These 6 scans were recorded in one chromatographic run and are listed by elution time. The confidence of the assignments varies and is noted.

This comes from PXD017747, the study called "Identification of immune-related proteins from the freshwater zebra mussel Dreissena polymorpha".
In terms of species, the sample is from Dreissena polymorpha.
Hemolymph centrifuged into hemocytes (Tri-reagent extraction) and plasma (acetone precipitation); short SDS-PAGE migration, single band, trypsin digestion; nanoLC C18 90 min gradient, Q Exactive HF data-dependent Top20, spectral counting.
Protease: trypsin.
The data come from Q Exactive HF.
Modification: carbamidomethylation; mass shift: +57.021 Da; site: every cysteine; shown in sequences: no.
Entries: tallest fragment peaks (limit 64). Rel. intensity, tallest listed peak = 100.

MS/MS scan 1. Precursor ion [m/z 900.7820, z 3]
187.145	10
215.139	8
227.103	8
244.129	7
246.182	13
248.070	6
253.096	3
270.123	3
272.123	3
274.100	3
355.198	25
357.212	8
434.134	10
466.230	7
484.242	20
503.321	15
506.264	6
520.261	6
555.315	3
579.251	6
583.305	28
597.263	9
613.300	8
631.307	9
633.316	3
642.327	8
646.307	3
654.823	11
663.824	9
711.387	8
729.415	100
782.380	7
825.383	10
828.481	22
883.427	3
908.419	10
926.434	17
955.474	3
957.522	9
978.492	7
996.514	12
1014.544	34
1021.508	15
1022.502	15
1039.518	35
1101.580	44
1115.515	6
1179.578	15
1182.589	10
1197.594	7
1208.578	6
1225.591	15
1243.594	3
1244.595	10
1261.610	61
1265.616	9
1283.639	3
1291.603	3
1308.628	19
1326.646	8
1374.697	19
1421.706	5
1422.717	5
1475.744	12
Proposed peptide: unassigned

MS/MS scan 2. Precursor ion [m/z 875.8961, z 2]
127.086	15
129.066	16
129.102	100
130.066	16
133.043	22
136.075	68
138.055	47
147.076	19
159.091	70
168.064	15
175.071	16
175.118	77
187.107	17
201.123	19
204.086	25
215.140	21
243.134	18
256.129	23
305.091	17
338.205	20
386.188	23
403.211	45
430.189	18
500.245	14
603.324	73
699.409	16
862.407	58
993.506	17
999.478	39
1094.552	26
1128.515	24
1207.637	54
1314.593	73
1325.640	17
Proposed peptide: no reliable match

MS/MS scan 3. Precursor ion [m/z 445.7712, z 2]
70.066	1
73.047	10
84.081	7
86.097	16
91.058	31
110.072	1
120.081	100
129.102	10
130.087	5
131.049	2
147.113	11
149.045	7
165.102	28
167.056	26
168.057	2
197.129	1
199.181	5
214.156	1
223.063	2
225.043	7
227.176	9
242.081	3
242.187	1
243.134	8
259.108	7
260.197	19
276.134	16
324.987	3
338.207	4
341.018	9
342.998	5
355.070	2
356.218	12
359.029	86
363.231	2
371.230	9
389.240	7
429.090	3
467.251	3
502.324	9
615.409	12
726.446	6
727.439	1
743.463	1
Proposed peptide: FQILELK 95%
Interpreted peaks: 84.081 (immonium K-NH3), 86.097 (immonium L/I), 120.081 (immonium F), 129.102 (y1-H2O), 130.087 (y1-NH3), 147.113 (y1), 199.181 (int IL-CO), 227.176 (int IL), 242.187 (y2-H2O), 243.134 (int LE), 259.108 (b2-NH3), 260.197 (y2), 276.134 (b2), 338.207 (int ILE-H2O), 356.218 (int ILE), 363.231 (y6-H2O²⁺), 371.230 (y3-H2O), 389.240 (y3), 502.324 (y4), 615.409 (y5), 726.446 (y6-NH3), 743.463 (y6)

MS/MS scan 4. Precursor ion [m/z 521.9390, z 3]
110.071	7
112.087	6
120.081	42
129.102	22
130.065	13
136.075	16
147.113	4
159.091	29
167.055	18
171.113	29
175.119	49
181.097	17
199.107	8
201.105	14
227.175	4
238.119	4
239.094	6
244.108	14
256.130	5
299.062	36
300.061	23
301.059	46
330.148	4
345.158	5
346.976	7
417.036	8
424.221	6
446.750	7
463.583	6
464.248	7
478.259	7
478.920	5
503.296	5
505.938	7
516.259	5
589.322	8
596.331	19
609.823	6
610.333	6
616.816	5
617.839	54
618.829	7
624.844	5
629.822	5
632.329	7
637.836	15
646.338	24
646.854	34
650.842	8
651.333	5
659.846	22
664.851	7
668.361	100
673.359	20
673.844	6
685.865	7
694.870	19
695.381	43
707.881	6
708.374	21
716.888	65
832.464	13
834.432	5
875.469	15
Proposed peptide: no confident match

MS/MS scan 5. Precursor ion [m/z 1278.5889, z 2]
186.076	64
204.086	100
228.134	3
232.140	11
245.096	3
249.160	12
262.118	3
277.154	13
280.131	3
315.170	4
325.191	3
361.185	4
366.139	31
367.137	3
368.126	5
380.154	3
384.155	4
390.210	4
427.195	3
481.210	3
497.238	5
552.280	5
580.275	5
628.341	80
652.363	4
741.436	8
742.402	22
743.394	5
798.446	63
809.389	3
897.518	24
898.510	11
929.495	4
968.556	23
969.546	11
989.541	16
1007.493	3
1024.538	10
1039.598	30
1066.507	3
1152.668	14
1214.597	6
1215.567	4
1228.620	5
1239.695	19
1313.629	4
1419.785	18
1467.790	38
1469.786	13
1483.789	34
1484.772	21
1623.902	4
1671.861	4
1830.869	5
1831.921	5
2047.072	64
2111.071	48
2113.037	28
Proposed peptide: unknown

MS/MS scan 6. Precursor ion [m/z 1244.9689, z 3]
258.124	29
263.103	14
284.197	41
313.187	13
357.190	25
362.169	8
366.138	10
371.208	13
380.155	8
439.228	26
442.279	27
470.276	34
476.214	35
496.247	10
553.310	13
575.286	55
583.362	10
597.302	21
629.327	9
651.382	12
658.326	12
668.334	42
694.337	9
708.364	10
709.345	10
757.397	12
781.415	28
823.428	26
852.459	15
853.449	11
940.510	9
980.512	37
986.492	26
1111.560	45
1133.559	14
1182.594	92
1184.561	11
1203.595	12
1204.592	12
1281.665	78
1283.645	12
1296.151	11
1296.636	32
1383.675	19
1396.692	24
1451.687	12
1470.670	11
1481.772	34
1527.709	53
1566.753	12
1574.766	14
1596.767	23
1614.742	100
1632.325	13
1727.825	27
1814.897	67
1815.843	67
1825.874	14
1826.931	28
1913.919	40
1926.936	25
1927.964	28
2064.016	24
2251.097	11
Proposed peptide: none found